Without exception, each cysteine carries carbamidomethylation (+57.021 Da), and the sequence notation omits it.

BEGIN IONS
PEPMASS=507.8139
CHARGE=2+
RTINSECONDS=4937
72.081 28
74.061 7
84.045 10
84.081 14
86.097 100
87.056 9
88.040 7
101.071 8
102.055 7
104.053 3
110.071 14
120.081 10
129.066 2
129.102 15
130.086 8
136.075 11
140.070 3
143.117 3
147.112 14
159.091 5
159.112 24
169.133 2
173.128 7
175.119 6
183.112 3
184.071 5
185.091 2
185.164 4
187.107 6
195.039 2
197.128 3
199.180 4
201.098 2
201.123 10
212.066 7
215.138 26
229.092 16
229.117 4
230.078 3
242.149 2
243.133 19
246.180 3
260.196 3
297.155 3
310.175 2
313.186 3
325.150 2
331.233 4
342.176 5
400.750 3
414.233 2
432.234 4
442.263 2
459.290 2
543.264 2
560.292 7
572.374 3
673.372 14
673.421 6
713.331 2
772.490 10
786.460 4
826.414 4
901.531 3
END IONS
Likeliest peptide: LEVTLQALK, probability 99%
Molecular formula: C46H83N11O14
Calculated monoisotopic mass: 1013.6121 Da
Precursor error: +1.1 ppm
Share of listed intensity explained: 61%
Cleavages seen: 8 of 8
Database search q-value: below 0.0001
Protein: Myosin-10-like (myh14, A0A671X9Y8)
Location: 1625-1633
Species: Sparus aurata
Stretches of unproven order: none
Peak annotations: 72.081 = immonium V, 74.061 = immonium T, 84.045 = immonium E-H2O, 84.081 = immonium K-NH3, 86.097 = immonium L/I, 101.071 = immonium Q, 102.055 = immonium E, 129.102 = y1-H2O, 130.086 = y1-NH3, 147.112 = y1, 173.128 = int. VT-CO, 183.112 = int. VT-H2O, 201.123 = int. VT, 215.138 = a2, 229.117 = int. EV, 242.149 = int. LQ, 243.133 = b2, 260.196 = y2, 313.186 = int. LQA, 331.233 = y3, 414.233 = int. TLQA, 442.263 = y4-NH3, 459.290 = y4, 572.374 = y5, 673.421 = y6, 772.490 = y7, 901.531 = y8
Another precursor seems to contribute: NNILQAWR, charge 2, m/z 507.78; its peaks: 175.119 = y1, 229.092 = b2, 342.176 = b3, 432.234 = y3, 560.292 = y4, 673.372 = y5, 786.460 = y6

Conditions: The sample was taken from Sparus aurata. The sample: material: skin mucus; treatment: hypoxia. The peptides come from proteins digested with trypsin. Instrument: Q Exactive.